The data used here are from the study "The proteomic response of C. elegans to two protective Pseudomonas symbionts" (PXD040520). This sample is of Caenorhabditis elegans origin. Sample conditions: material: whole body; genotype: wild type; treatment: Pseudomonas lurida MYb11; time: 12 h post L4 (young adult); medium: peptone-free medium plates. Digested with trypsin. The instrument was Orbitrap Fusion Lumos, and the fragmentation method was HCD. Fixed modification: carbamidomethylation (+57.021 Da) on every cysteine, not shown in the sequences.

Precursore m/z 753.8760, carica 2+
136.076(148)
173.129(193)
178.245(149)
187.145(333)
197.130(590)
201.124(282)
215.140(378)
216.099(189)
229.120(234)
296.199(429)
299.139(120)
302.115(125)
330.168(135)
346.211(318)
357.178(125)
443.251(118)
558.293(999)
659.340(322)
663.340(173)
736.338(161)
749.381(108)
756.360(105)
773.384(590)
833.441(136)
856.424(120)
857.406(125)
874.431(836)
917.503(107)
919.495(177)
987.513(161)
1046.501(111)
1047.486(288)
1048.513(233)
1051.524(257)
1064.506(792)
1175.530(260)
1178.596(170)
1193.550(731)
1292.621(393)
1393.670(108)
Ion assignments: y4 at 346.211; y6 +PD at 558.293; y7 +T at 659.340; y8 +N at 773.384; y9 +T at 874.431; y10 +W[Trp->Kynurenin] at 1064.506; y11 +E at 1193.550; y12 +V at 1292.621; y13 +T at 1393.670; b2 +IT at 215.140; b4 +VE at 443.251; y2-NH3 at 201.124; y8-NH3 at 756.360; y9-H2O at 856.424; y9-NH3 at 857.406; y10-NH3 at 1047.486; y11-H2O at 1175.530; b2-H2O at 197.130; b3-H2O at 296.199; a2 at 187.145; internal-TN at 216.099; internal-VE at 229.120; internal-TVE at 330.168
Top hit: ITVEW[Trp->Kynurenin]TNTPDGAAK (probable, 90%)
Calculated monoisotopic mass: 1505.7362 Da
Error: +0.8 ppm
Explained intensity: 77%
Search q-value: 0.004